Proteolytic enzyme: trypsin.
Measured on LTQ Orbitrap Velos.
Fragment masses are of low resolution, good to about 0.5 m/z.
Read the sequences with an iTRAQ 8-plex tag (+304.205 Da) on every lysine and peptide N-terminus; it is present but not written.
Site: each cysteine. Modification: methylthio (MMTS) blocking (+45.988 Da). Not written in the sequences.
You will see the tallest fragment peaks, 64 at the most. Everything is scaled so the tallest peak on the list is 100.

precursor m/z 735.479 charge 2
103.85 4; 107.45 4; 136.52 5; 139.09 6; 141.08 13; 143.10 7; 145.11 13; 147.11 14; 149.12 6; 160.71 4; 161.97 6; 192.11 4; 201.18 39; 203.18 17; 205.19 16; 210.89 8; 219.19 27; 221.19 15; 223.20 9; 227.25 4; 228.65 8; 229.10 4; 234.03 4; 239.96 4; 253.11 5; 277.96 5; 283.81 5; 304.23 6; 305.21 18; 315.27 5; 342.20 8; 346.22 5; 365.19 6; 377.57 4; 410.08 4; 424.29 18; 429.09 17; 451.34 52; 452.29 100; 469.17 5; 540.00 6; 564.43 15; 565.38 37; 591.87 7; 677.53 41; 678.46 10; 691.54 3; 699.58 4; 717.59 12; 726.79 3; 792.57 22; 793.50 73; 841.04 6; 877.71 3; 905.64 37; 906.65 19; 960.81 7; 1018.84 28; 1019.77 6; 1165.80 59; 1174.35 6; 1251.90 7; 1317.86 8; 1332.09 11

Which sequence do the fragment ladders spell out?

The precursor m/z of 735.479 at charge 2+ translates to a neutral mass of 1468.943 Da.

From the C-terminus, the y series, with water plus one proton (19.018) as its origin:
y1 451.34: +432.32 = K(+304.21)
y2 564.43: +113.09 = L/I
y3 677.53: +113.10 = L/I
y4 792.57: +115.04 = D
y5 905.64: +113.07 = L/I
y6 1018.84: +113.20 = L/I
What remains between the final y ion and the whole peptide (MH+)? 451.11 = F with the terminal +304.21

b-ion ladder, read starting at the N-terminus, from a single proton (1.007):
b1 452.29: +451.28 = F with the terminal +304.21
b2 565.38: +113.09 = L/I
b3 678.46: +113.08 = L/I
b4 793.50: +115.04 = D
From the final b ion to the full peptide (MH+, water subtracted): 658.44 = a gap (residues unknown)

The peptide in the match is FILDLLK, at 1468.948 Da by calculation. The masses do not tell L from I, so that choice is not read from the ladders.

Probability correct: 99%
Peak identities: 451.34 (y1+); 564.43 (y2+); 677.53 (y3+); 792.57 (y4+); 905.64 (y5+); 1018.84 (y6+); 452.29 (b1+); 565.38 (b2+); 678.46 (b3+); 793.50 (b4+); 424.29 (a1+)